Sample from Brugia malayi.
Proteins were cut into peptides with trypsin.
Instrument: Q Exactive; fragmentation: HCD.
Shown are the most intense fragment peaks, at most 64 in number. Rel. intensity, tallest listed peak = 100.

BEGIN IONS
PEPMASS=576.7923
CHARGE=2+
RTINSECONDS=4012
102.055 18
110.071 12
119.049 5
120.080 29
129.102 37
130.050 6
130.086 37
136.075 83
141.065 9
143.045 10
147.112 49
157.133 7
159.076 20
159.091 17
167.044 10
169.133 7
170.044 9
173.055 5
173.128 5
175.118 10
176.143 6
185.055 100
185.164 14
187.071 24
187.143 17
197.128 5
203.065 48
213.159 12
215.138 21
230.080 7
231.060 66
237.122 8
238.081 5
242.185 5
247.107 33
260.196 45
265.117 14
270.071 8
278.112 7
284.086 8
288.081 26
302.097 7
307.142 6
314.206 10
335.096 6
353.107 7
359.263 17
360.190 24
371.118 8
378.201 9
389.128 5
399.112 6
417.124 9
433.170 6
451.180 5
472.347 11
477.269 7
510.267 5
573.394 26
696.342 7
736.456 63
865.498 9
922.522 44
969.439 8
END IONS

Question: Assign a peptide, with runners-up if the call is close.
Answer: DDGEYTLVLK
Reliability: confident

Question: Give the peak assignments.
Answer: 102.055 imm(E); 129.102 y1-H2O; 130.086 y1-NH3; 136.075 imm(Y); 147.112 y1; 159.076 internal GE-CO; 173.055 internal DG; 185.164 internal LV-CO; 187.071 internal GE; 187.143 internal TL-CO; 197.128 internal TL-H2O; 203.065 a2; 213.159 internal LV; 215.138 internal TL; 231.060 b2; 237.122 internal YT-CO; 242.185 y2-H2O; 247.107 internal YT-H2O; 260.196 y2; 265.117 internal YT; 270.071 b3-H2O; 284.086 internal DGE-H2O; 288.081 b3; 302.097 internal DGE; 314.206 internal TLV; 359.263 y3; 360.190 internal YTL-H2O; 378.201 internal YTL; 389.128 a4; 399.112 b4-H2O; 417.124 b4; 451.180 internal GEYT; 472.347 y4; 477.269 internal YTLV; 510.267 y9-H2O(2+); 573.394 y5; 736.456 y6; 865.498 y7; 922.522 y8

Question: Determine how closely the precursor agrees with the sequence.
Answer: Taking 576.7928 as the calculated m/z, the error equals -0.8 ppm.

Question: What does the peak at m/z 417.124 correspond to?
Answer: The identity of the m/z 417.124 peak is b4: the first 4 residues (DDGE), charge 1+.